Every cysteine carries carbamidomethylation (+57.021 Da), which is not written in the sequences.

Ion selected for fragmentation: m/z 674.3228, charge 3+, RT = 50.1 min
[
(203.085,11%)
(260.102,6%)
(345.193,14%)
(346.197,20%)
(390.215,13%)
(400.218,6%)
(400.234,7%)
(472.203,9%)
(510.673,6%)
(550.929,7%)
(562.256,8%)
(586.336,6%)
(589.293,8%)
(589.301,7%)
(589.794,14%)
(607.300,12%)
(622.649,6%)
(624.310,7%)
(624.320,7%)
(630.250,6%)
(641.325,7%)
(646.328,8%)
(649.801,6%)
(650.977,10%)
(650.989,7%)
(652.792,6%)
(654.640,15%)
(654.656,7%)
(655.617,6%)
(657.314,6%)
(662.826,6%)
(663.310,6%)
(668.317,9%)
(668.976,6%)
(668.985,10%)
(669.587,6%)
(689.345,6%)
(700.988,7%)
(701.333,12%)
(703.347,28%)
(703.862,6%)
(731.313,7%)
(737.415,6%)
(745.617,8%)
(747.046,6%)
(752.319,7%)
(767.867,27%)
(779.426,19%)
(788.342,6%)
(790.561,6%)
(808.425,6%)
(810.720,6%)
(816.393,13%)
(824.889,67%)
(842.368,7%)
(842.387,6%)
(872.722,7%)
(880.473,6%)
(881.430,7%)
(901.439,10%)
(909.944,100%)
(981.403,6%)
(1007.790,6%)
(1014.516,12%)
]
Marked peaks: y3 +PQR (400.234), y5 +SH (624.320), y6 +L (737.415), y8 +NY (1014.516), y9++ +Y (589.293), y11++ +DI (703.347), y12++ +E (767.867), y13++ +N (824.889), y14++ +I (881.430), y15++ +G (909.944), b2 +AM (203.085), b3 +G (260.102), b7 (731.313), y5-NH3 (607.300), y15-NH3++ (901.439), precursor-H2O+++ (668.317), internal INED (472.203)
Match: AMGINEDIYNYLSHPQR - high, 99%
Theoretical neutral mass: 2019.9473 Da
Mass error: -0.3 ppm
Protein: Glutamate dehydrogenase (NEF87_004432, A0ABY6HZ48)
Taxon: Candidatus Lokiarchaeum
Precursor neutral mass: 2019.947 Da

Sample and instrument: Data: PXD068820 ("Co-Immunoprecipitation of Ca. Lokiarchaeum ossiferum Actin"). organism=Candidatus Lokiarchaeum ossiferum. Digested with trypsin. Recorded on timsTOF HT.